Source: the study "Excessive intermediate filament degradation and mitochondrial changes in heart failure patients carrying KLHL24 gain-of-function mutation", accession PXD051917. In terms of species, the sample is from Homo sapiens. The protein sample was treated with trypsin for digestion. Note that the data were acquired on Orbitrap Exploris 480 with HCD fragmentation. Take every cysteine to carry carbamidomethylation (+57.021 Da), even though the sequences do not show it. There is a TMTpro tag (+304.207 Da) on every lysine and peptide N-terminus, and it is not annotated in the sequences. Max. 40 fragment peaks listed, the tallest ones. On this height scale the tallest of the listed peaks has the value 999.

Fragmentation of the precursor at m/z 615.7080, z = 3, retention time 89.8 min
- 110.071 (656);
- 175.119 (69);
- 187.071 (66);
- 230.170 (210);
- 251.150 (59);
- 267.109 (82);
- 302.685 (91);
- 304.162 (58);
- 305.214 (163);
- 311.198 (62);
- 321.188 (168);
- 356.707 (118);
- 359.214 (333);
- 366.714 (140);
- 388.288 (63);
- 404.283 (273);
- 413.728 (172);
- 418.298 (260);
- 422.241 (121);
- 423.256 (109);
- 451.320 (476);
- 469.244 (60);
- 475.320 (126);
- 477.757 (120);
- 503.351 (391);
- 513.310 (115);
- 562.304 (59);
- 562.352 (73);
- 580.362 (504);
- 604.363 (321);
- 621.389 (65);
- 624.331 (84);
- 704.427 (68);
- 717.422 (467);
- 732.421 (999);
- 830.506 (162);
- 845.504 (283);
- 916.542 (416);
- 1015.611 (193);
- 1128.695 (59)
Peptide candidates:
1. LGEQIAVIHEK (confident)
Elemental formula: C71[13C]14H143N17[15N]4O23
Calculated mass: 1844.1017 Da
Intensity explained: 69%
Bond coverage: 10 of 10
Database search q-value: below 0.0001
Species: Homo sapiens
Measured neutral mass: 1844.102 Da
Assigned peaks: y1 (451.320), y2 (580.362), y3 (717.422), y3++ (359.214), y4 (830.506), b1 (418.298), b2 (475.320), b3 (604.363), b4 (732.421), b5 (845.504), b6 (916.542), b7 (1015.611), b8 (1128.695), y2-H2O (562.352), a4 (704.427), int. GE (187.071), int. IH (251.150), int. HE (267.109), Imm-H (110.071), tag ion (305.214)